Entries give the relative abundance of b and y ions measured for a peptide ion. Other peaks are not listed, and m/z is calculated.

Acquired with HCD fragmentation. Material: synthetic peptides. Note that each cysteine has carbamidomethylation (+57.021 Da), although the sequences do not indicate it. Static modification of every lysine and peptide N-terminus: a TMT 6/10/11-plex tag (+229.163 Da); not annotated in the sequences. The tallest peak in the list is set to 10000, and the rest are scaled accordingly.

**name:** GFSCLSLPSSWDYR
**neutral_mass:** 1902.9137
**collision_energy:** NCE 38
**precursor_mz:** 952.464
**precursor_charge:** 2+
175.119 : 1899 (y(1)), 287.192 : 1500 (b(1)), 338.182 : 10000 (y(2)), 434.260 : 1000 (b(2)), 453.209 : 300 (y(3)), 521.292 : 800 (b(3))
639.289 : 200 (y(4)), 681.323 : 1500 (b(4)), 726.321 : 100 (y(5)), 794.407 : 1200 (b(5)), 881.439 : 2700 (b(6)), 910.405 : 1200 (y(7))
994.523 : 1200 (b(7)), 1023.489 : 300 (y(8)), 1110.521 : 500 (y(9)), 1223.605 : 300 (y(10)), 1470.668 : 300 (y(12)), 1566.746 : 200 (b(12))

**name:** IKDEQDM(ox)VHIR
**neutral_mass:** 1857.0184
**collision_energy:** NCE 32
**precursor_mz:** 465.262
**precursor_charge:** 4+
175.119 : 1494 (y(1)), 213.135 : 2644 (y(3)²⁺), 262.669 : 690 (y(4)²⁺), 288.203 : 2299 (y(2)), 336.187 : 575 (y(5)²⁺), 343.254 : 230 (b(1))
350.760 : 1379 (b(2)²⁺), 393.700 : 230 (y(6)²⁺), 408.273 : 3794 (b(3)²⁺), 425.262 : 6665 (y(3)), 472.794 : 4482 (b(4)²⁺), 524.330 : 2529 (y(4))
536.824 : 2644 (b(5)²⁺), 561.976 : 115 (b(10)³⁺), 594.337 : 10000 (b(6)²⁺), 667.855 : 1609 (b(7)²⁺), 671.366 : 460 (y(5)), 717.389 : 345 (b(8)²⁺)
786.393 : 230 (y(6))

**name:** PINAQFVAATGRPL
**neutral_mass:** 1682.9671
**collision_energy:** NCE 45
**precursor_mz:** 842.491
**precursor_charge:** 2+
229.155 : 10000 (y(2)), 327.223 : 1400 (b(1)), 343.203 : 300 (y(7)²⁺), 385.256 : 600 (y(3)), 440.307 : 5498 (b(2)), 442.277 : 1600 (y(4))
543.325 : 600 (y(5)), 554.350 : 8301 (b(3)), 614.362 : 800 (y(6)), 625.387 : 4600 (b(4)), 685.399 : 1000 (y(7)), 753.446 : 8599 (b(5))
784.468 : 800 (y(8)), 900.514 : 4099 (b(6)), 931.536 : 600 (y(9)), 999.582 : 1200 (b(7)), 1059.595 : 600 (y(10)), 1070.620 : 600 (b(8))
1130.632 : 900 (y(11)), 1244.675 : 700 (y(12)), 1357.759 : 500 (y(13))

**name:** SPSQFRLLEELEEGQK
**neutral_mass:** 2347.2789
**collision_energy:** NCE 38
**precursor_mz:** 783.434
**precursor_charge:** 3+
317.202 : 6899 (b(1)), 376.276 : 10000 (y(1)), 466.766 : 2400 (y(6)²⁺), 501.287 : 1300 (b(3)), 504.334 : 1200 (y(2)), 561.356 : 6201 (y(3))
579.845 : 900 (b(8)²⁺), 629.346 : 3000 (b(4)), 644.367 : 2300 (b(9)²⁺), 690.398 : 4099 (y(4)), 708.888 : 2700 (b(10)²⁺), 765.430 : 4500 (b(11)²⁺)
776.414 : 700 (b(5)), 819.441 : 2500 (y(5)), 829.951 : 1801 (b(12)²⁺), 894.472 : 1500 (b(13)²⁺), 922.983 : 800 (b(14)²⁺), 932.525 : 2100 (y(6))
987.013 : 900 (b(15)²⁺), 1016.549 : 3401 (y(15)²⁺), 1061.568 : 1600 (y(7))

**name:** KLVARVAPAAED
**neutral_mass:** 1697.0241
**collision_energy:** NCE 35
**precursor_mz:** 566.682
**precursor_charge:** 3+
134.045 : 3104 (y(1)), 263.087 : 1034 (y(2)), 294.218 : 1552 (b(1)²⁺), 334.124 : 517 (y(3)), 350.760 : 1207 (b(2)²⁺), 400.294 : 1379 (b(3)²⁺)
435.812 : 345 (b(4)²⁺), 502.214 : 1207 (y(5)), 513.863 : 1034 (b(5)²⁺), 563.397 : 862 (b(6)²⁺), 598.916 : 2759 (b(7)²⁺), 647.442 : 1207 (b(8)²⁺)
682.961 : 10000 (b(9)²⁺), 718.479 : 8788 (b(10)²⁺), 783.001 : 2241 (b(11)²⁺), 899.458 : 517 (y(9)), 998.527 : 517 (y(10)), 1111.611 : 517 (y(11))

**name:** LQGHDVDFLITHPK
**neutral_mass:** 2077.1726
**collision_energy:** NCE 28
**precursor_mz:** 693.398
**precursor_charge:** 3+
305.697 : 1300 (y(3)²⁺), 343.254 : 300 (b(1)), 356.221 : 1000 (y(4)²⁺), 376.276 : 800 (y(1)), 390.714 : 600 (b(5)²⁺), 412.763 : 700 (y(5)²⁺)
440.248 : 500 (b(6)²⁺), 469.305 : 300 (y(6)²⁺), 471.313 : 200 (b(2)), 473.328 : 10000 (y(2)), 497.761 : 3101 (b(7)²⁺), 528.334 : 100 (b(3))
542.839 : 1200 (y(7)²⁺), 571.296 : 5000 (b(8)²⁺), 600.353 : 100 (y(8)²⁺), 610.387 : 1700 (y(3)), 627.838 : 4199 (b(9)²⁺), 649.887 : 300 (y(9)²⁺)
665.393 : 200 (b(4)), 684.380 : 1500 (b(10)²⁺), 707.401 : 100 (y(10)²⁺), 711.435 : 2500 (y(4)), 734.904 : 1200 (b(11)²⁺), 775.930 : 100 (y(11)²⁺)
780.420 : 600 (b(5)), 803.433 : 900 (b(12)²⁺), 804.441 : 300 (y(12)²⁺), 824.519 : 1000 (y(5)), 868.470 : 100 (y(13)²⁺), 879.489 : 200 (b(6))
937.603 : 200 (y(6)), 994.516 : 700 (b(7)), 1141.584 : 200 (b(8)), 1254.668 : 400 (b(9)), 1367.752 : 400 (b(10)), 1468.800 : 300 (b(11))

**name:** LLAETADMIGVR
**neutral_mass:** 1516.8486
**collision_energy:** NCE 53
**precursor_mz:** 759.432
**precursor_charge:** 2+
175.119 : 7500 (y(1)), 274.187 : 700 (y(2)), 331.209 : 1200 (y(3)), 343.254 : 10000 (b(1)), 444.293 : 800 (y(4)), 456.338 : 4900 (b(2))
527.375 : 3401 (b(3)), 575.333 : 3201 (y(5)), 656.418 : 2500 (b(4)), 690.360 : 200 (y(6)), 757.466 : 900 (b(5)), 761.397 : 100 (y(7))
828.503 : 200 (b(6)), 862.445 : 200 (y(8)), 943.530 : 1500 (b(7))

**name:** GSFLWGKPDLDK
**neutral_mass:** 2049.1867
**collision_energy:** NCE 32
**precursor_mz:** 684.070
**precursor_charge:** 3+
287.192 : 500 (b(1)), 374.224 : 800 (b(2)), 376.276 : 5098 (y(1)), 408.737 : 300 (y(5)²⁺), 491.303 : 600 (y(2)), 521.292 : 1000 (b(3))
587.366 : 900 (y(6)²⁺), 604.387 : 6401 (y(3)), 615.877 : 2000 (y(7)²⁺), 617.871 : 9302 (b(7)²⁺), 634.376 : 2100 (b(4)), 708.916 : 2200 (y(8)²⁺)
719.414 : 300 (y(4)), 723.911 : 10000 (b(9)²⁺), 765.458 : 1000 (y(9)²⁺), 780.453 : 700 (b(10)²⁺), 816.466 : 5801 (y(5)), 820.456 : 1200 (b(5))
837.966 : 4700 (b(11)²⁺), 838.992 : 1600 (y(10)²⁺), 877.477 : 600 (b(6)), 882.508 : 700 (y(11)²⁺), 1230.746 : 400 (y(7)), 1234.735 : 400 (b(7))
1416.825 : 200 (y(8))